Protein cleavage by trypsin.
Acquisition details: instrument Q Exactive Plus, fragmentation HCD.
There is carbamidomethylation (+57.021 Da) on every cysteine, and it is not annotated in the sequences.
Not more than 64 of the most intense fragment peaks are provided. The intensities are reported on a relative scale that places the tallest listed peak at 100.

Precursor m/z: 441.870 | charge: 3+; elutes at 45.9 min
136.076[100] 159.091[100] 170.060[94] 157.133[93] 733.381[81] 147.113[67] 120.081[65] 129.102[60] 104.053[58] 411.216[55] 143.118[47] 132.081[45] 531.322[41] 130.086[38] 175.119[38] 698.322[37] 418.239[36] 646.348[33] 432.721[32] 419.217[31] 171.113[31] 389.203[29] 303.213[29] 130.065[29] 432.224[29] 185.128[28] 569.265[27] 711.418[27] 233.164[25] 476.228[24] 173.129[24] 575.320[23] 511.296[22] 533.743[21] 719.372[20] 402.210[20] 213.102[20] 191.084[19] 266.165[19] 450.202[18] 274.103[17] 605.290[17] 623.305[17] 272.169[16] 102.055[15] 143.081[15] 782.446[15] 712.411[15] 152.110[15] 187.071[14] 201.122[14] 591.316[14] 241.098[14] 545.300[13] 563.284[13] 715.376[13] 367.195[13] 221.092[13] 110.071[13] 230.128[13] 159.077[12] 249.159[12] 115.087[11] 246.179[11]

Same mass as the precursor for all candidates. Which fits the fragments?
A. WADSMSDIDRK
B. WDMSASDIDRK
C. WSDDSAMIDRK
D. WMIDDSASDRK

Select A (WADSMSDIDRK).

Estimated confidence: 99%
Matched peaks:
104.053	immonium M
129.102	y1-H2O
130.086	y1-NH3
147.113	y1
152.110	y2(2+)
159.091	immonium W
230.128	a2
266.165	y4(2+)
274.103	int. ADS
303.213	y2
367.195	y6(2+)
418.239	y3
476.228	y8(2+)
531.322	y4
533.743	y9(2+)
569.265	y10(2+)
646.348	y5
715.376	y6-H2O
733.381	y6